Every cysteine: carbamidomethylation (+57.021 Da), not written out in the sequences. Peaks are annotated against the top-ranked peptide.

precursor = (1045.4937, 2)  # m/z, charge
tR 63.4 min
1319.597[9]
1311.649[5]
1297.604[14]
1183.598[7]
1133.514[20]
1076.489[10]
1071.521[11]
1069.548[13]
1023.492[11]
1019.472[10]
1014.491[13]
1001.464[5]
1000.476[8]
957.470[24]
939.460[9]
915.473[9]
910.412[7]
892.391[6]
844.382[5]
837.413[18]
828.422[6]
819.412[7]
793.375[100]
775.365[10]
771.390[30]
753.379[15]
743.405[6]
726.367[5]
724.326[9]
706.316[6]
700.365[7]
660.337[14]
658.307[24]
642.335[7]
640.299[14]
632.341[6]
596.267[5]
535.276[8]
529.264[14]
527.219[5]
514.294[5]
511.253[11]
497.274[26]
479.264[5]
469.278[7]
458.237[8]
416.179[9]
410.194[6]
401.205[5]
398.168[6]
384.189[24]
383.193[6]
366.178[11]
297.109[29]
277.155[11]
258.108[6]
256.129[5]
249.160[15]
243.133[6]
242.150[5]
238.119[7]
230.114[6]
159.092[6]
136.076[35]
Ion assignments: {"immonium Y": 136.076, "immonium W": 159.092, "a(3)": 230.114, "internal PGT-H2O": 238.119, "internal QL": 242.150, "internal LE": 243.133, "internal LY-CO": 249.160, "internal PGT": 256.129, "b(3)": 258.108, "internal LY": 277.155, "y(2)": 297.109, "internal PGTQ": 384.189, "b(5)-H2O": 398.168, "internal ESAL": 401.205, "y(3)": 410.194, "b(5)": 416.179, "internal PGTQL": 497.274, "b(6)-H2O": 511.253, "b(6)": 529.264, "b(7)-H2O": 640.299, "b(7)": 658.307, "internal PGTQLY": 660.337, "b(8)-H2O": 753.379, "b(8)": 771.390, "y(7)-H2O": 775.365, "y(7)": 793.375, "b(9)-H2O": 939.460, "b(9)": 957.470, "y(9)-H2O": 1001.464, "b(10)": 1014.491, "y(9)": 1019.472, "b(11)": 1071.521, "y(10)": 1076.489, "y(11)": 1133.514, "b(13)": 1297.604, "y(12)": 1319.597}
Ranked matches: {"AGESALELWGGPEPGTQLYD": 0.99}
Calculated monoisotopic mass: 2088.9640 Da
Bonds covered: 11 of 19
Species: Homo sapiens

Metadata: Taxonomy: Homo sapiens. Fragment ions were generated by HCD.